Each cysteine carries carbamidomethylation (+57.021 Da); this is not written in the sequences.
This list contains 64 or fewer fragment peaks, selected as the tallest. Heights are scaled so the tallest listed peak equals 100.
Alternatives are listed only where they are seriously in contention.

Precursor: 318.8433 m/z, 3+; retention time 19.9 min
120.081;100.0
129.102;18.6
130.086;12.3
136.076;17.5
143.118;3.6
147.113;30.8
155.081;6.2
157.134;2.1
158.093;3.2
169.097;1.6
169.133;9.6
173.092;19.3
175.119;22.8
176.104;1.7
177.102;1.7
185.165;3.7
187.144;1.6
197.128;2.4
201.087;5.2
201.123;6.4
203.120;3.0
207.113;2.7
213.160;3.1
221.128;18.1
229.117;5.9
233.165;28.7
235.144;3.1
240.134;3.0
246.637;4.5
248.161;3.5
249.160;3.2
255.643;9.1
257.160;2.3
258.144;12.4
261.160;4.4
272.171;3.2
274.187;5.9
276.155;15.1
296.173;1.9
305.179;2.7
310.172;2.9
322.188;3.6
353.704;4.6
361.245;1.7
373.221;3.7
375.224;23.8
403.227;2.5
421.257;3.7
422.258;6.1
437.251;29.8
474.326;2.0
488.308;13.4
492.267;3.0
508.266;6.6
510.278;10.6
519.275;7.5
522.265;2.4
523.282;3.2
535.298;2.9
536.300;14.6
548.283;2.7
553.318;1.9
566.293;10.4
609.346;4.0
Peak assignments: 120.081 is Imm-F, 175.119 is y1, 221.128 is a2, 510.278 is y4, 255.643 is y4++, 353.704 is y6++, 246.637 is y4-H2O++, 609.346 is y5, 373.221 is y3, 158.093 is y1-NH3, 272.171 is y2, 492.267 is y4-H2O, 305.179 is y5++, 296.173 is y5-H2O++
Proposed peptide: TFPVHTPR (prob. 0.99)
PTMs: none; Chemical formula: C44H67N13O11; Theoretical neutral mass: 953.5083 Da; Precursor error: -0.2 ppm; Neutral mass: 953.508 Da; Order not fixed by the main ion series: T1-F2

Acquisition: Digestion protease: trypsin. Instrument: Q Exactive HF, HCD.